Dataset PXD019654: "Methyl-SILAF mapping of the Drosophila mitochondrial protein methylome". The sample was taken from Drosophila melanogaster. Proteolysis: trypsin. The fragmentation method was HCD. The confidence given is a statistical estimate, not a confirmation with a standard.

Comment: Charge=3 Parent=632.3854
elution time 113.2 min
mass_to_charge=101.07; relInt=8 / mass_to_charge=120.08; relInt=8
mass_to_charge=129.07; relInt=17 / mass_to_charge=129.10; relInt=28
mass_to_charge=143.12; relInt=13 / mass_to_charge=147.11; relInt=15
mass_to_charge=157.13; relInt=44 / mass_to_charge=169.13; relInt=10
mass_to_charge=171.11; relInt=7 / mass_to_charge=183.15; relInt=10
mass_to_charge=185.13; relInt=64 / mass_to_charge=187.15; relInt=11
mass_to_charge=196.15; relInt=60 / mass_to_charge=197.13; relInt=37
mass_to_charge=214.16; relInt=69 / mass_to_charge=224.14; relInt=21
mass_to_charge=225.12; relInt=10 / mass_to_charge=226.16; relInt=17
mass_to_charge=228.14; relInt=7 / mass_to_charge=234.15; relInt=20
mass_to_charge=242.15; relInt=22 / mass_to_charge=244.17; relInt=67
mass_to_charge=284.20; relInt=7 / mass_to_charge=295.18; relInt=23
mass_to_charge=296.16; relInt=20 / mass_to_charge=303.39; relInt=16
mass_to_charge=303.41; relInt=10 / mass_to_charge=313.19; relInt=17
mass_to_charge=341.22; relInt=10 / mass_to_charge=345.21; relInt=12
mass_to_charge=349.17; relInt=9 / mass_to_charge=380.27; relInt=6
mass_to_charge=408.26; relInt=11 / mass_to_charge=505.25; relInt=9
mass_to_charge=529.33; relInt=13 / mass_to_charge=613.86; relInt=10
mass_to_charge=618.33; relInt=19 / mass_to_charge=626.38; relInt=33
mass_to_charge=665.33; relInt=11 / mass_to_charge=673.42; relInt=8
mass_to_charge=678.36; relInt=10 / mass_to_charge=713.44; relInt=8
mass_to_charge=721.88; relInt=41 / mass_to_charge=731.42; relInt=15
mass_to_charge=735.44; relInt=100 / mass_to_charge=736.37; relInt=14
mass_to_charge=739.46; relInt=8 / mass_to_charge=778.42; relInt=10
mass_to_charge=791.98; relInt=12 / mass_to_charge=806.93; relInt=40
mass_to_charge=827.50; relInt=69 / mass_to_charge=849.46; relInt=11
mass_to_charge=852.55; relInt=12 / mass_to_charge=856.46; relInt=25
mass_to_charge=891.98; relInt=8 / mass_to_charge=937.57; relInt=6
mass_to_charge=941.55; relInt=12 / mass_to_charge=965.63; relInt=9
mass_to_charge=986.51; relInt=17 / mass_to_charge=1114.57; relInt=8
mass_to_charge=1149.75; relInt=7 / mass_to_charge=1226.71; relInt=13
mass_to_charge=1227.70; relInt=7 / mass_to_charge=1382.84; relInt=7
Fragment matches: a1 = 101.07 | imm(F) = 120.08 | y1-H2O = 129.10 | y1 = 147.11 | IA-CO internal = 157.13 | IA internal = 185.13 | a2 = 214.16 | b2-H2O = 224.14 | b2-NH3 = 225.12 | y2-H2O = 226.16 | b2 = 242.15 | y2 = 244.17 | b3-H2O = 295.18 | b3-NH3 = 296.16 | b3 = 313.19 | y3 = 345.21 | b4-H2O = 408.26 | y4 = 505.25 | PFRK internal = 529.33 | y5 = 618.33 | parent-H2O^3 = 626.38 | y6 = 731.42 | y12^2 = 735.44 | PFRKPL internal = 739.46 | y13^2 = 791.98 | y14^2 = 827.50 | b8-NH3 = 937.57 | y8 = 941.55
Candidate: QIALPFRKPLILC[Carbamidomethyl]TPK - 99%
Mods: carbamidomethylation on C13
Formula: C89H151N23O20S
Precursor error: +6.2 ppm
Intensity explained: 59%
Bond coverage: 10 of 15
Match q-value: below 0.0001
Source protein: 2-oxoglutarate dehydrogenase, mitochondrial (Ogdh1, A8JNU6)
Neutral mass: 1894.134 Da
Order taken from the database: Q1-I2, P5-K8, P9-L10